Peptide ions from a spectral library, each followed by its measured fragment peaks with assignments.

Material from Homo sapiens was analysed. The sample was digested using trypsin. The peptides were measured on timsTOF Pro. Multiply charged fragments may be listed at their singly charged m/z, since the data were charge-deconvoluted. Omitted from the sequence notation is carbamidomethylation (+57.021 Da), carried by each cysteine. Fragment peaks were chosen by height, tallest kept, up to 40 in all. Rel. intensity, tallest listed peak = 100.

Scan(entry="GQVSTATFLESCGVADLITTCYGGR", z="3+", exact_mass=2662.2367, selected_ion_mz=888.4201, peaks={
    814.3531: (100, "y7"),
    927.4357: (46, "y8"),
    713.3059: (23, "y6"),
    612.2584: (15, "y5"),
    1389.6952: 15,
    1226.5952: (14, "y11"),
    1607.7623: 14,
    905.4756: (12, "b9"),
    890.4760: 11,
    645.3170: (11, "b7"),
    792.3959: (10, "b8"),
    832.3517: 9,
    3267.6006: 9,
    452.2299: (8, "y4"),
    869.4332: 8,
    1157.5511: 7,
    793.3488: 7,
    1040.5269: (7, "y9"),
    1122.0887: 6,
    422.2004: 6,
    756.3858: 6,
    979.4216: 6,
    544.2742: (6, "b6"),
    795.3600: 6,
    2441.2351: 6,
    1034.5153: (6, "b10"),
    1741.7104: 6,
    945.4454: 6,
    772.3723: 6,
    1868.8759: 6,
    696.2895: (5, "y6-17"),
    429.1872: 5,
    535.2681: 5,
    910.4196: (5, "y8-17"),
    840.9594: 5,
    1999.9197: 5,
    723.3467: 5,
    618.3151: 5,
    621.3228: 5,
    1062.2208: 5
})
P(correct): 99%